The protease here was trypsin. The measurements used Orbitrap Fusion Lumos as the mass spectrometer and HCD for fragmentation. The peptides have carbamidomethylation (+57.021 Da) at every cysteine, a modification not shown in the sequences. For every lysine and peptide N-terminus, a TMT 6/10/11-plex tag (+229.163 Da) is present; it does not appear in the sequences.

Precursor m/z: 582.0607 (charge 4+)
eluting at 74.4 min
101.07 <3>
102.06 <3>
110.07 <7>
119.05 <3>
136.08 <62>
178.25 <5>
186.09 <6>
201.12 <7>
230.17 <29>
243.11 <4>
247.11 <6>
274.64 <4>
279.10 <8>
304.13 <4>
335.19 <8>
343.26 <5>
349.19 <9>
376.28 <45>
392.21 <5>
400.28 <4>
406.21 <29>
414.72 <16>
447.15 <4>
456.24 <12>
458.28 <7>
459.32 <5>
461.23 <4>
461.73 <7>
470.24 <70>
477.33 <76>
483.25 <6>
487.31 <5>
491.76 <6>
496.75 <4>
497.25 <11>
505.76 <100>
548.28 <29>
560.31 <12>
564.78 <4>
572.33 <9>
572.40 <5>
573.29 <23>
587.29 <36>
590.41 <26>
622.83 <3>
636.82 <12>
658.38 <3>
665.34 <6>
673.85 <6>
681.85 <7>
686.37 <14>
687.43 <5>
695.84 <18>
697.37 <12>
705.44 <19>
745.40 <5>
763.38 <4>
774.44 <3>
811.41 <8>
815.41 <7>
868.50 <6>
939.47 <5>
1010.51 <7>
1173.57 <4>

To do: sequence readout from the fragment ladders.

Precursor at m/z 582.0607 and 4+, hence neutral mass 2324.214 Da.

For the y series, read from the C-terminus and start from water plus a proton (19.018):
y1 376.28: +357.26 = K(+229.16)
y2 477.33: +101.05 = T
y3 590.41: +113.08 = L/I
y4 705.44: +115.03 = D
y5 868.50: +163.06 = Y
What remains between the final y ion and the whole peptide (MH+)? 1456.72 = an unassigned stretch

The b series is read from the N-terminus and starts from a proton (1.007):
b2 400.28: +399.27 = a gap that fits A + V, or G + L/I, after taking off the terminal +229.16 (order open)
b3 560.31: +160.03 = C(+57.02)
b4 697.37: +137.06 = H
b5 811.41: +114.04 = N
b6 939.47: +128.06 = Q
b7 1010.51: +71.04 = A
b8 1173.57: +163.06 = Y

b 1173.57 plus y 868.50 differs from the neutral mass plus two protons by 284.16 = a gap that fits Q + R (order open)

From these steps alone: (399.27 Da)CHNQAY(284.16 Da)YDLTK. L = Leu or Ile.

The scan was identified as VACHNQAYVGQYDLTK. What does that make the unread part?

- (tmt)-VA: calculated 399.268, observed 399.27
- VGQ: calculated 284.148, observed 284.16
The peptide's calculated mass is 2324.199 Da.

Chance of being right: 0.99
What each peak is: [(101.07, "imm Q"), (110.07, "imm H"), (136.08, "imm Y"), (186.09, "internal GQ"), (230.17, "whole tag"), (243.11, "internal NQ"), (279.10, "internal YD"), (349.19, "b4++"), (376.28, "y1"), (400.28, "b2"), (406.21, "b5++"), (459.32, "y2-H2O"), (461.23, "b6-H2O++"), (461.73, "b6-NH3++"), (470.24, "b6++"), (477.33, "y2"), (496.75, "b7-H2O++"), (497.25, "b7-NH3++"), (505.76, "b7++"), (560.31, "b3"), (572.40, "y3-H2O"), (587.29, "b8++"), (590.41, "y3"), (636.82, "b9++"), (665.34, "b10++"), (687.43, "y4-H2O"), (697.37, "b4"), (705.44, "y4"), (811.41, "b5"), (868.50, "y5"), (939.47, "b6"), (1010.51, "b7"), (1173.57, "b8")]